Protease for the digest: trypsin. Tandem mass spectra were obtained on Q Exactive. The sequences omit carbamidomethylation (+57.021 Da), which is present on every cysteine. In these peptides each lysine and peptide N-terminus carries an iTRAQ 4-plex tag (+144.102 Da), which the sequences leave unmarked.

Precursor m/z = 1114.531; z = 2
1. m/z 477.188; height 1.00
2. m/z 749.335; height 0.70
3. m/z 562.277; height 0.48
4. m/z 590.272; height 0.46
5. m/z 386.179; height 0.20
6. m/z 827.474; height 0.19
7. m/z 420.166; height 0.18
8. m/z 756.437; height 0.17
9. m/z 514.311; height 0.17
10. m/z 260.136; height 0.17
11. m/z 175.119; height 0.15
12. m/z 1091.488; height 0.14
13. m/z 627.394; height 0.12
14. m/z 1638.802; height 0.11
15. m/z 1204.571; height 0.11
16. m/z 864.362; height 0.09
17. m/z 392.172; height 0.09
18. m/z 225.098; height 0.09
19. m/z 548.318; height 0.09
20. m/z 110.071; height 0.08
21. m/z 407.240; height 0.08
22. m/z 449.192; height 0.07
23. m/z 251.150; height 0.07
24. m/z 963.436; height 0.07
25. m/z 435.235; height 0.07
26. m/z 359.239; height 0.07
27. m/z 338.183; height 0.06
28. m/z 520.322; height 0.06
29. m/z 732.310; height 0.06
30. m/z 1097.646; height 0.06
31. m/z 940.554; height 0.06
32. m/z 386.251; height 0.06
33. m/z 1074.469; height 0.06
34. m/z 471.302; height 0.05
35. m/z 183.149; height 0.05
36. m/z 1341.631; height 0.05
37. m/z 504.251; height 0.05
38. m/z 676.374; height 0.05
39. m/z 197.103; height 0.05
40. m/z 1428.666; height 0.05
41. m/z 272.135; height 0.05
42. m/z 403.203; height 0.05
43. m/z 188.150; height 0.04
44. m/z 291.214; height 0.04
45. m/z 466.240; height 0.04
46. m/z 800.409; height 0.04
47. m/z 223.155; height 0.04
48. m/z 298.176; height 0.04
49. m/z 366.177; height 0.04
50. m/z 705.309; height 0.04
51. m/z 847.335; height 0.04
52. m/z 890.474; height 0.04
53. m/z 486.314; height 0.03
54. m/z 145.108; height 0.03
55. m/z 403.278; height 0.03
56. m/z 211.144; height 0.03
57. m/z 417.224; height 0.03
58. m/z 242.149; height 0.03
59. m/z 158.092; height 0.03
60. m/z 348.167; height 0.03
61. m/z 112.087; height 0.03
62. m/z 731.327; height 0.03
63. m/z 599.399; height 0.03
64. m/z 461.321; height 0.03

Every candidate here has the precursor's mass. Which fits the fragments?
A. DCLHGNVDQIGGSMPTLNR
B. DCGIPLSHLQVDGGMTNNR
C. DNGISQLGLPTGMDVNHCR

B
b and y ions with a match: 4 for A, 16 for B and 2 for C.

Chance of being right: 99%
Ions assigned: H immonium 110.071, R-NH3 immonium 112.087, intact tag 145.108, y1-NH3+ 158.092, y1+ 175.119, internal IP-CO 183.149, internal SH-CO 197.103, internal IP 211.144, internal HL-CO 223.155, internal SH 225.098, internal LQ 242.149, internal HL 251.150, b1+ 260.136, y2-NH3+ 272.135, internal PLS 298.176, internal LSH 338.183, y3-NH3+ 386.179, a2+ 392.172, y3+ 403.203, b2+ 420.166, internal PLSH 435.235, a3+ 449.192, internal SHLQ 466.240, b3+ 477.188, y4+ 504.251, internal PLSHL 548.318, a4+ 562.277, b4+ 590.272, internal PLSHLQ 676.374, y7-H2O+ 731.327, y7-NH3+ 732.310, y7+ 749.335, b6+ 800.409, y8-NH3+ 847.335, y8+ 864.362, y9+ 963.436, y10-NH3+ 1074.469, y10+ 1091.488, y11+ 1204.571, y12+ 1341.631, y13+ 1428.666, y15+ 1638.802